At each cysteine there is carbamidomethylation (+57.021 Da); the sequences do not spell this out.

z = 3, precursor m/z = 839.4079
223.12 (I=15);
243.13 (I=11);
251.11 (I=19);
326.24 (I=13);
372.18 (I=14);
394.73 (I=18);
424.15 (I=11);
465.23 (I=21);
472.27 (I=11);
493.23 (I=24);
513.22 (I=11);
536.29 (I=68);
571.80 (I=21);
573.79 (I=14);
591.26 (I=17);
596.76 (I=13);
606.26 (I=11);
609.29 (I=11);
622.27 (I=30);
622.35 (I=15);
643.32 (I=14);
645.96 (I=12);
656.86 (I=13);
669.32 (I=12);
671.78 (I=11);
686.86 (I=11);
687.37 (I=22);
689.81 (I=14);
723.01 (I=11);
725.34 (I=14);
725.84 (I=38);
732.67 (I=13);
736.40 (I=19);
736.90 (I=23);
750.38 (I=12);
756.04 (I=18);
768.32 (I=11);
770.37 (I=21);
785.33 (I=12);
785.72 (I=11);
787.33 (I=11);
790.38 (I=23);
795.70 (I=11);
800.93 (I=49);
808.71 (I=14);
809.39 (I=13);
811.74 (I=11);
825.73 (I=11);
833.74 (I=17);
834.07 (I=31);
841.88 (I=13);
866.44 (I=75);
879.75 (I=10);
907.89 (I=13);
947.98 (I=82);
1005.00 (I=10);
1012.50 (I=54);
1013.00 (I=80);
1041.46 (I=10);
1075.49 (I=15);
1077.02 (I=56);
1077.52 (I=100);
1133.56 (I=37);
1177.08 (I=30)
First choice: YSLEEYMEVENDLLTSKPVEK
Confidence in the match: 99%
Formula: C111H174N24O40S
Calculated monoisotopic mass: 2515.2040 Da
Matched intensity: 52%
Bonds covered: 12 of 20
Residues the ladder does not order: N11-L14, T15-K17, P18-K21
Fragment matches: y4 (472.27) | y7^2+ (394.73) | y11^2+ (622.35) | y12^2+ (686.86) | y13^2+ (736.40) | y14^2+ (800.93) | y15^2+ (866.44) | y16^2+ (947.98) | y17^2+ (1012.50) | y18^2+ (1077.02) | y19^2+ (1133.56) | y19^3+ (756.04) | y20^2+ (1177.08) | b2 (251.11) | b4 (493.23) | b5 (622.27) | b6 (785.33) | a4 (465.23) | precursor-NH3^3+ (833.74) | internal EYM (424.15) | y13^2+ isotope (736.90) | precursor-NH3^3+ isotope (834.07) | y18^2+ isotope (1077.52)

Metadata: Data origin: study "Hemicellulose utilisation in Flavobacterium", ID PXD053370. Species sampled: Flavobacterium sp. F52. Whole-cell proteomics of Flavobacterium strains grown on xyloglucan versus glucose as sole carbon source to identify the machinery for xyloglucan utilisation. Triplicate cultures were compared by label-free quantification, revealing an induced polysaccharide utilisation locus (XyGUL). Conditions of this sample: material: whole cells; medium: minimal A medium with glucose. The enzyme used for digestion was trypsin. Recorded on Orbitrap Fusion.